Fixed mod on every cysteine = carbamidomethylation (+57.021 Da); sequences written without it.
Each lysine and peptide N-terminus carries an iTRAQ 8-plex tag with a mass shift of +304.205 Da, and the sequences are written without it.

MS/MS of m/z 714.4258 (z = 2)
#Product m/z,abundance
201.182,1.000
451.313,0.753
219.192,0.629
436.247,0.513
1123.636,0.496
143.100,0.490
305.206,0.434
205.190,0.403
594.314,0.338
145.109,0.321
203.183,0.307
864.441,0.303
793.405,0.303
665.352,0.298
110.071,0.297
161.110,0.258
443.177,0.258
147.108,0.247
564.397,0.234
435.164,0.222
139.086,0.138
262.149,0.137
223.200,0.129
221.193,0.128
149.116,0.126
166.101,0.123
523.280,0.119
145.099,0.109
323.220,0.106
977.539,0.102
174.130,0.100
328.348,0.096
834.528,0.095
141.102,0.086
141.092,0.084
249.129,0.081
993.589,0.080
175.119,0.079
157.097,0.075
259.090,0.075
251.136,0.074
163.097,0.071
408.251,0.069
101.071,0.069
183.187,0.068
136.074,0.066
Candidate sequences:
1. MSAAQALK	99%
Formula: C48[13C]14H110N16[15N]2O17S; Error: -4.0 ppm; Intensity explained: 34%; Bonds covered: 7 of 7; Observed mass: 1426.837 Da
Peak assignments: 451.313 (y(1)), 564.397 (y(2)), 834.528 (y(5)), 436.247 (b(1)), 523.280 (b(2)), 594.314 (b(3)), 665.352 (b(4)), 793.405 (b(5)), 864.441 (b(6)), 977.539 (b(7)), 408.251 (a(1)), 101.071 (imm(Q)), 305.206 (cleaved tag)

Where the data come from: The digestion used trypsin. Acquisition was done on Q Exactive.